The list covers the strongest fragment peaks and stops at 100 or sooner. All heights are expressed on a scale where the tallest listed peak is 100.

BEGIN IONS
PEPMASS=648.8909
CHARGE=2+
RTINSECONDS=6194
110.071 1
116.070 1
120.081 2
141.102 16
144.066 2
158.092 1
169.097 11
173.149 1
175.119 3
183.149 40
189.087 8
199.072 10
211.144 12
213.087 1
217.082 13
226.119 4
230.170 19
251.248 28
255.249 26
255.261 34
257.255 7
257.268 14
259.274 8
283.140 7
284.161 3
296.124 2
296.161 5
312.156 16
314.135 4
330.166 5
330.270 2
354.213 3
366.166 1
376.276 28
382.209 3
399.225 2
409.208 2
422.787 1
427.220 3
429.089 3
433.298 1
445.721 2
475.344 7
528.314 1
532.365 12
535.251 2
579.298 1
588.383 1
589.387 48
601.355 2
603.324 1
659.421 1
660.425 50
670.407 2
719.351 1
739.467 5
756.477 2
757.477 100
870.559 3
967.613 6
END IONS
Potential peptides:
1. DTIPIPAGGVK[+229.1629], probability 0.99
Modified residues: a TMT 6/10/11-plex tag on K11 | Monoisotopic mass: 1295.7652 Da | Intensity explained: 71% | Protein match: phosphoenolpyruvate carboxykinase (GTP) (A0A3Q2FEZ2) | Location: 108-118 | Species: Cyprinodon variegatus
Peak annotations:
141.102 → int. PA-CO
169.097 → int. PA
183.149 → int. IP-CO
189.087 → a2
199.072 → b2-H2O
211.144 → int. IP
217.082 → b2
226.119 → int. PAG
230.170 → tag ion
283.140 → int. PAGG
312.156 → b3-H2O
330.166 → b3
376.276 → y1
382.209 → int. PAGGV
399.225 → a4
409.208 → b4-H2O
427.220 → b4
475.344 → y2
532.365 → y3
589.387 → y4
660.425 → y5
757.477 → y6
870.559 → y7
967.613 → y8

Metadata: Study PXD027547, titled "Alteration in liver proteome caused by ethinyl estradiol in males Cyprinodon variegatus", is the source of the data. Organism of origin: Cyprinodon variegatus. The sample: run type: fraction series; material: liver; sex: male; TMT mix: 5 ethinyl estradiol 100 ng/L pools and 5 solvent control (DMSO) pools; time: 7 days exposure. The protease here was trypsin. Instrument = LTQ Orbitrap Elite.